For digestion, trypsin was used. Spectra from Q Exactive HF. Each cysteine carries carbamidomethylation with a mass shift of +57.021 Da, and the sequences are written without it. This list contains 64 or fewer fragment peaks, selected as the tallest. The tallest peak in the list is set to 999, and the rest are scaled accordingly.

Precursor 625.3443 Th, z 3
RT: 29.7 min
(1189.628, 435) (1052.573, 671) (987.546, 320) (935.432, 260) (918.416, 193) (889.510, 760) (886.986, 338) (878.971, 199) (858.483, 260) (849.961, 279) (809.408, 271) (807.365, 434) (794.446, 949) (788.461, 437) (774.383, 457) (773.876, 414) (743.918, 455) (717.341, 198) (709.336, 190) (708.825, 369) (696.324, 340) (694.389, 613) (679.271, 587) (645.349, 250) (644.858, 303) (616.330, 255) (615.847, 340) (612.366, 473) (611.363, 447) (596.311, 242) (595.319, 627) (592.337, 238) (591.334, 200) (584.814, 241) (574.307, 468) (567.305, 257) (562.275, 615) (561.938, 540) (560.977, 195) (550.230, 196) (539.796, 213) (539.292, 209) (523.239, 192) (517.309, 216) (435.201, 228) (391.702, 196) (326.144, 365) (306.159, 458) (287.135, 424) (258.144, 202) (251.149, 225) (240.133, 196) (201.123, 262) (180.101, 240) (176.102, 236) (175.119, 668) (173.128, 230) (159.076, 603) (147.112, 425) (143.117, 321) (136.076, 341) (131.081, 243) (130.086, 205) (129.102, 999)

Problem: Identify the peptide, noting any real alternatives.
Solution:
1) TGQTVVVHYTGTLANGKK: 0.99

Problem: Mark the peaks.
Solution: 129.102 (y1-H2O), 130.086 (y1-NH3), 131.081 (a2), 136.076 (imm. Y), 147.112 (y1), 159.076 (b2), 287.135 (b3), 517.309 (y5), 595.319 (y11^2+), 644.858 (y12^2+), 694.389 (y13^2+), 743.918 (y14^2+), 788.461 (y8), 794.446 (y15^2+), 849.961 (y16-NH3^2+), 858.483 (y16^2+), 886.986 (y17^2+), 889.510 (y9), 1052.573 (y10), 1189.628 (y11)
Probable second peptide in the scan: STHLQELQQKEDEMR/3 at m/z 624.64, with 175.119 (y1), 306.159 (y2), 326.144 (b3), 435.201 (y3), 550.230 (y4), 679.271 (y5), 807.365 (y6)